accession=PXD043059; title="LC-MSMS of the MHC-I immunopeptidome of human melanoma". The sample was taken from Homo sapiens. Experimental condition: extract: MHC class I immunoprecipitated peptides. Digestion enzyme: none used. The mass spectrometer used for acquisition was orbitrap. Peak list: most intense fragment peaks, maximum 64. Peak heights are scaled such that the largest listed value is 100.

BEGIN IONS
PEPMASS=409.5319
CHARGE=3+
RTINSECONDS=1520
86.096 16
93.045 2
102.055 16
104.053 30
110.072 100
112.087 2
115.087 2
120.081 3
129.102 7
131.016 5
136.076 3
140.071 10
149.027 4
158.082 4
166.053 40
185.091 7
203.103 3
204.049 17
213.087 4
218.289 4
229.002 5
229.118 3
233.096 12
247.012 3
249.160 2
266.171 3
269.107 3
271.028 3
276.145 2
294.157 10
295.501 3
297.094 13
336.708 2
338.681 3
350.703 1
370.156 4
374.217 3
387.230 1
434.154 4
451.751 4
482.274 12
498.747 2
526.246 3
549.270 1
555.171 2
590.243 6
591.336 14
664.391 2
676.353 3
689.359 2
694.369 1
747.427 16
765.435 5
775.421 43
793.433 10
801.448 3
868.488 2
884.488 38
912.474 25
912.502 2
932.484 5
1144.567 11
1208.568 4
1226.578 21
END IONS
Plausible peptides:
#1 ETIRHGVHMM(ox) | very high
Mods: oxidation on M10; Molecular formula: C50H83N17O15S2; Monoisotopic mass: 1225.5696 Da; Intensity explained: 67%; Cleavages seen: 7 of 9; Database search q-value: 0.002; Species: Homo sapiens; Measured neutral mass: 1225.574 Da
Fragment assignments:
166.053  y1
297.094  y2
434.154  y3
590.243  y5
498.747  y8^2
549.270  y9^2
694.369  b6
793.433  b7
233.096  y2-CH4SO
370.156  y3-CH4SO
526.246  y5-CH4SO
932.484  y8-CH4SO
213.087  b2-H2O
482.274  b4-H2O
676.353  b6-H2O
338.681  b6-H2O^2
775.421  b7-H2O
912.474  b8-H2O
102.055  a1
203.103  a2
765.435  a7
1226.578  precursor
269.107  HM internal
294.157  HGV internal
86.096  imm L/I
104.053  imm M
110.072  imm H
112.087  imm R-NH3